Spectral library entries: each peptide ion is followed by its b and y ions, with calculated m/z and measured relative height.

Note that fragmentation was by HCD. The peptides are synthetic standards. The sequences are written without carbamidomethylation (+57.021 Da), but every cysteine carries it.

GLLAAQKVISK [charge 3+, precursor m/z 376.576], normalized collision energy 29
147.113; 170 = y1 / 171.113; 298 = b2 / 234.145; 302 = y2 / 284.197; 48 = b3 / 347.229; 161 = y3 /
351.729; 66 = y6 2+ / 387.248; 522 = y7 2+ / 422.766; 999 = y8 2+ / 446.297; 175 = y4 / 479.308; 790 = y9 2+ /
574.392; 286 = y5 / 702.451; 213 = y6 / 773.488; 478 = y7 / 844.525; 232 = y8

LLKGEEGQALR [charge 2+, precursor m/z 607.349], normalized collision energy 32
175.119; 87 = y1 / 227.175; 68 = b2 / 288.203; 24 = y2 / 355.270; 14 = b3 / 359.240; 18 = y3 /
412.292; 38 = b4 / 487.299; 19 = y4 / 494.265; 994 = y9 2+ / 541.334; 21 = b5 / 544.320; 135 = y5 /
550.807; 191 = y10 2+ / 673.363; 147 = y6 / 802.405; 124 = y7 / 859.427; 999 = y8 / 987.522; 399 = y9 /
1039.578; 18 = b10 / 1100.606; 26 = y10

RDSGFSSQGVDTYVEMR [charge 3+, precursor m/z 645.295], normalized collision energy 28
175.119; 165 = y1 / 306.159; 105 = y2 / 325.648; 35 = b6 2+ / 349.171; 28 = y5 2+ / 416.189; 96 = b4 /
433.194; 29 = b8 2+ / 435.202; 210 = y3 / 461.704; 295 = b9 2+ / 511.239; 86 = b10 2+ / 534.270; 371 = y4 /
563.257; 325 = b5 / 599.282; 35 = y10 2+ / 619.276; 122 = b12 2+ / 650.289; 260 = b6 / 697.334; 308 = y5 /
737.321; 178 = b7 / 798.381; 331 = y6 / 865.380; 187 = b8 / 913.408; 999 = y7 / 922.401; 572 = b9 /
1012.477; 115 = y8 / 1021.470; 103 = b10 / 1069.498; 289 = y9

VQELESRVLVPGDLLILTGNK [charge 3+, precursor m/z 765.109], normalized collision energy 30
147.113; 131 = y1 / 228.134; 124 = b2 / 261.156; 83 = y2 / 318.177; 133 = y3 / 357.177; 98 = b3 /
419.225; 183 = y4 / 421.722; 347 = b7 2+ / 470.261; 45 = b4 / 471.256; 254 = b8 2+ / 527.798; 149 = b9 2+ /
532.309; 269 = y5 / 570.835; 999 = y11 2+ / 620.369; 76 = y12 2+ / 645.393; 291 = y6 / 758.477; 292 = y7 /
842.437; 185 = b7 / 871.561; 74 = y8 / 912.533; 149 = y17 2+ / 941.505; 392 = b8 / 969.075; 95 = y18 2+ /
1033.596; 127 = y19 2+ / 1043.609; 157 = y10 / 1054.589; 463 = b9 / 1140.662; 987 = y11 / 1153.658; 903 = b10 /
1239.731; 98 = y12